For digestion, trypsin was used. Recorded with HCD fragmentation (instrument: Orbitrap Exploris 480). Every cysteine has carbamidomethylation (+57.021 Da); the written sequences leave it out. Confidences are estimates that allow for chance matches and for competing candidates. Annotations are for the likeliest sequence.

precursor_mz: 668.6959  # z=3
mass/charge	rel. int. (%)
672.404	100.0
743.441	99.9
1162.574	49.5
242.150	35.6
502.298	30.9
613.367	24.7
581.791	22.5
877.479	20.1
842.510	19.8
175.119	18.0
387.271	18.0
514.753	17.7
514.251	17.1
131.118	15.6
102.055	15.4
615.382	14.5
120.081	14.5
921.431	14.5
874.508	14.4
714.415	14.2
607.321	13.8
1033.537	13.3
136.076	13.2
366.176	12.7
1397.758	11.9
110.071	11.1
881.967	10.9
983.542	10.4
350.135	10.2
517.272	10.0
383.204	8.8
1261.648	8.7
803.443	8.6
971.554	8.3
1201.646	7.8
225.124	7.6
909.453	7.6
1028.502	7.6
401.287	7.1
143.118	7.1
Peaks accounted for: {"y6": 672.404, "y7": 743.441, "b10": 1162.574, "b2": 242.150, "y4": 502.298, "b10^2": 581.791, "y8": 842.510, "y1": 175.119, "y3": 387.271, "immonium E": 102.055, "y5": 615.382, "b5": 607.321, "b9": 1033.537, "int. VEH": 366.176, "y13": 1397.758, "immonium H": 110.071, "y16^2": 881.967, "b9^2": 517.272, "b11": 1261.648, "b7": 803.443, "y9": 971.554, "y11": 1201.646, "b2-NH3": 225.124}
First choice: LQVEHPVTEEVAGIDLVR
P(correct): 99%
PTMs: none | Molecular formula: C88H146N24O29 | Monoisotopic mass: 2003.0688 Da | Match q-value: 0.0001 | Residues the ladder does not order: L1-Q2, V3-H5, P6-V7, T8-E9, L16-V17
Likely interfering peptide: KTHNQGVFDVYTPDILR (3+, m/z 668.35): y3 401.287, y5 613.367, y6 714.415, y7 877.479